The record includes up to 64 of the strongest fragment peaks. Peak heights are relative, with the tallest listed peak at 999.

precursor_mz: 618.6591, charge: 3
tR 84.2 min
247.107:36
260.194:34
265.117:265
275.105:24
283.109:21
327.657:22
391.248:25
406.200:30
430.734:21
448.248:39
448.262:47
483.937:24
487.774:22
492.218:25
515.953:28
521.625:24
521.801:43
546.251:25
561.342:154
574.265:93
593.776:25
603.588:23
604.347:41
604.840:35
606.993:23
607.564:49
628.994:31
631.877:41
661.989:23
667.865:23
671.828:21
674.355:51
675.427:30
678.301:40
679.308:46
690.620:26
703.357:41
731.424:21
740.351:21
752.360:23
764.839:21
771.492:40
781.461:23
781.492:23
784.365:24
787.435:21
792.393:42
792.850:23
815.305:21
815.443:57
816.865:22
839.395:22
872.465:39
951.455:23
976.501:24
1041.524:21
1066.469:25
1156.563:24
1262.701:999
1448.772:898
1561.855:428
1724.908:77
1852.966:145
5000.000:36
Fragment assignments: y11 at 1262.701, y12 at 1448.772, y13 at 1561.855, a2 at 265.117, y5 at 561.342, b4-H2O at 574.265, y14 at 1724.908, y4 at 448.262, y9²⁺ at 521.801, y7 at 771.492, y2 at 260.194, b3 at 406.200, b8-NH3 at 1066.469, int(GYRD) at 492.218, b2-H2O at 275.105
Interpretation: EYLWGYRDPILGMLK, probability 0.99
Molecular formula: C88H132N20O22S
Theoretical neutral mass: 1852.9546 Da
Precursor error: +0.5 ppm
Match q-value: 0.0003
Neutral mass: 1852.955 Da

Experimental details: Sample source (organism): Adineta vaga. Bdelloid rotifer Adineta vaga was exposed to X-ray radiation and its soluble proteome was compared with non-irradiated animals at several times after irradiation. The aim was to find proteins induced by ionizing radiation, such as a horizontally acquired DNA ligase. Sample details: material: whole animal soluble protein extract. Protein digestion was performed with trypsin. Mass spectrometer used: timsTOF Pro.